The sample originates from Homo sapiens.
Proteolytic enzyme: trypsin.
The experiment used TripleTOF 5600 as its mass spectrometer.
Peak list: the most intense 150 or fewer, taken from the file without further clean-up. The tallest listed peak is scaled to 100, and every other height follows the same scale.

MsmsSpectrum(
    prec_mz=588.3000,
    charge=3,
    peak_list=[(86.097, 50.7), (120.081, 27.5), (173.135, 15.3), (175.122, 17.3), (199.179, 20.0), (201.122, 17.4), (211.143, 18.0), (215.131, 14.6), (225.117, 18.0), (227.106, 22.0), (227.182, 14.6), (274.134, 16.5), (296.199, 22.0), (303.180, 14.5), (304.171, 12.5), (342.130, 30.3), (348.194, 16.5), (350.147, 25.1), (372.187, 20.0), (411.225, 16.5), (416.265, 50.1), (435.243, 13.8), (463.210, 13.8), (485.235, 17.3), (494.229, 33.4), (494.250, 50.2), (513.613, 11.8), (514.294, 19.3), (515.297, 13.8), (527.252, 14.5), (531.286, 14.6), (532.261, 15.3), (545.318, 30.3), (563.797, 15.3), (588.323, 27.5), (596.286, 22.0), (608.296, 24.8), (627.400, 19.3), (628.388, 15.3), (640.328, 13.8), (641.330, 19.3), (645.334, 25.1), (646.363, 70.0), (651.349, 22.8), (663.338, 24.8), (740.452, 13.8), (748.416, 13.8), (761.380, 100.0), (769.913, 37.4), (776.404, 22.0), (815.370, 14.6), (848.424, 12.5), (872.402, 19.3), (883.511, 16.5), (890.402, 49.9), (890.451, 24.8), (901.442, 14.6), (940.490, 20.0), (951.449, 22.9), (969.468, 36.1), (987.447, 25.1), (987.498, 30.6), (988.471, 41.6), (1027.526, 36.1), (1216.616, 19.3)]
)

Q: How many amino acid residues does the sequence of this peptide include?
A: Peptide length = 15 residues.

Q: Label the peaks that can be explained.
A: 86.10 imm(L/I), 120.08 imm(F), 175.12 y1, 201.12 b2, 296.20 b3-H2O, 303.18 y2, 342.13 int. PED, 348.19 int. SLF, 372.19 y6-H2O^2, 416.27 y3, 485.24 y8-H2O^2, 494.25 y8^2, 545.32 y4, 608.30 y10^2, 645.33 b6-H2O, 646.36 y5, 663.34 b6, 761.38 y6, 776.40 b7, 872.40 y7-H2O, 969.47 y8-H2O, 987.50 y8

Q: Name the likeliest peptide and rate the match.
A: LSLFSDLPEDTELQR
Estimated probability: 0.99